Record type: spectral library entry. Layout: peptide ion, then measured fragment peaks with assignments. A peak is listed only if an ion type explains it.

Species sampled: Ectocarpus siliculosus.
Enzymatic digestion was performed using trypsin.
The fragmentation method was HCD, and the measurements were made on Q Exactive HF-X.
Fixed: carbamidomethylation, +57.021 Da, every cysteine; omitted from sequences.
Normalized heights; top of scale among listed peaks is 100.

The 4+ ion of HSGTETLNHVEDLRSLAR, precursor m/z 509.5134
{840.384, 7} "b8+"
{822.372, 4} "b8-H2O+"
{762.422, 4} "y13++"
{712.401, 6} "y12++ 13C"
{711.894, 5} "y12++"
{660.795, 12} "b12++"
{655.349, 16} "y11++"
{651.783, 7} "b12-H2O++"
{646.838, 4} "y11-NH3++"
{633.324, 11} "y17+++"
{613.259, 7} "b6+"
{598.337, 42} "y10++"
{595.249, 9} "b6-H2O+"
{529.806, 9} "y9++"
{505.258, 6} "precursor-NH3++++"
{505.010, 5} "precursor-H2O++++"
{489.229, 4} "b9++"
{480.267, 6} "y8++"
{358.232, 100} "y6++"
{225.098, 9} "b2+"
{175.119, 22} "y1+"
{158.093, 4} "y1-NH3+"
Estimated probability: 0.99

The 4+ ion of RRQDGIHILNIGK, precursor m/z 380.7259
{657.422, 4} "y6+"
{602.336, 23} "b10++"
{544.349, 14} "y5+"
{488.776, 20} "b8++"
{432.233, 100} "b7++"
{431.264, 11} "y4+"
{414.230, 5} "y4-NH3+"
{402.232, 7} "b10+++ 13C"
{401.900, 7} "b10+++"
{363.705, 18} "b6++"
{326.187, 7} "b8+++"
{317.221, 9} "y3+"
{307.164, 8} "b5++"
{288.493, 9} "b7+++"
{278.651, 13} "b4++"
{204.135, 27} "y2+"
{186.124, 6} "y2-H2O+"
{147.113, 26} "y1+"
{130.087, 23} "y1-NH3+"
{129.113, 4} "a1+"
{129.103, 61} "y1-H2O+"
{110.072, 35} "H immonium"
Estimated probability: 0.99